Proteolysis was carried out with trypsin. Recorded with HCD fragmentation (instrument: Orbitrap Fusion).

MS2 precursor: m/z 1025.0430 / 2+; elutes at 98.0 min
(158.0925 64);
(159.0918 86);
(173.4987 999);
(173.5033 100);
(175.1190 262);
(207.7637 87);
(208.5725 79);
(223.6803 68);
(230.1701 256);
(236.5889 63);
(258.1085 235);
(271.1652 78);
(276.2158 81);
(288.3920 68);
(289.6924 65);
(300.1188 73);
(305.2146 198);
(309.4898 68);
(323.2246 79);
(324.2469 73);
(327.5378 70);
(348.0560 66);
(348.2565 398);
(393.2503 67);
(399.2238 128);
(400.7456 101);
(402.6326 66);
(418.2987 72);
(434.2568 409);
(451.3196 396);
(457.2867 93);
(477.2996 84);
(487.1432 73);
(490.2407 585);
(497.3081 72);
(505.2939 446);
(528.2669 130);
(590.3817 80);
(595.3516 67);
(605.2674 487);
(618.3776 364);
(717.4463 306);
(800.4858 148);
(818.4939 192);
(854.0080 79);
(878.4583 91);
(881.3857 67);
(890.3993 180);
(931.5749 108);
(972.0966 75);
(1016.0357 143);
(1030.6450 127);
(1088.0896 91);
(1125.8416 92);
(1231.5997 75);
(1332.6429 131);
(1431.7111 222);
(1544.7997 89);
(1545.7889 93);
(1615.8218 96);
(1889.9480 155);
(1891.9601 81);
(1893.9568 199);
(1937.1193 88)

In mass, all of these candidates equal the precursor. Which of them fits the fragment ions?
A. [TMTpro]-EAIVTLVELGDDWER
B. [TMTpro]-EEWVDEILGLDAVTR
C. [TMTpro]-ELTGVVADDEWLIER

A, i.e. [TMTpro]-EAIVTLVELGDDWER.

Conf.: 99%
Annotated peaks: 175.1190 [y1], 490.2407 [y3], 605.2674 [y4], 890.3993 [y7], 1231.5997 [y10], 1332.6429 [y11], 1431.7111 [y12], 1544.7997 [y13], 1615.8218 [y14], 434.2568 [b1], 505.2939 [b2], 618.3776 [b3], 717.4463 [b4], 818.4939 [b5], 931.5749 [b6], 1030.6450 [b7], 158.0925 [y1-NH3], 800.4858 [b5-H2O], 477.2996 [a2], 590.3817 [a3], 1016.0357 [precursor-H2O 2+], 399.2238 [int VELG], 159.0918 [immonium W], 305.2146 [tag ion]